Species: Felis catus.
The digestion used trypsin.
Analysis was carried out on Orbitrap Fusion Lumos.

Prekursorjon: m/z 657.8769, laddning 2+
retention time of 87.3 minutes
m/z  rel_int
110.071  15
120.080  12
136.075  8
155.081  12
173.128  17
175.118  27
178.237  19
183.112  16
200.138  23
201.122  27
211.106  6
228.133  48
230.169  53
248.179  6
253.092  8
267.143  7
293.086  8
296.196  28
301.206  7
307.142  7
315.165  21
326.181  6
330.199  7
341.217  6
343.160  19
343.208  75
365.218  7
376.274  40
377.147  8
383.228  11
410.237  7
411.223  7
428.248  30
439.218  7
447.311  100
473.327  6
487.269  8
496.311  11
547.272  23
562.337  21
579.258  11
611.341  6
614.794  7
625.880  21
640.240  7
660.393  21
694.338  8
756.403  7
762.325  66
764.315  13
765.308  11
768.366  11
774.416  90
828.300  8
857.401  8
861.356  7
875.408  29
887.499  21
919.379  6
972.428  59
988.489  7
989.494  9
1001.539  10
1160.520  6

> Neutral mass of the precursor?
Mass (neutral) 1313.739 Da, computed as (m/z − 1.00728) × 2.

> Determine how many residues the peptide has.
Residue count: 10.

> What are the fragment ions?
173.13 is a2, 183.11 is b2-H2O, 201.12 is b2, 230.17 is tag ion, 296.20 is b3-H2O, 315.17 is internal SLN, 341.22 is internal LNI, 343.16 is internal NID, 376.27 is y1, 410.24 is b4-H2O, 411.22 is b4-NH3, 428.25 is b4, 447.31 is y2, 562.34 is y3, 756.40 is y5-H2O, 774.42 is y5, 887.50 is y6, 1001.54 is y7

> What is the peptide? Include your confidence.
LSLNIDPDAK(+229.16) (confident, 99%)

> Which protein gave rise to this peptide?
Histidine kinase/HSP90-like ATPase domain-containing protein (HSP90B1, A0ABI7Y6V5), residues 661 to 670.

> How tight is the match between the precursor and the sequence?
Calculated m/z 657.8770 implies an error of -0.1 ppm.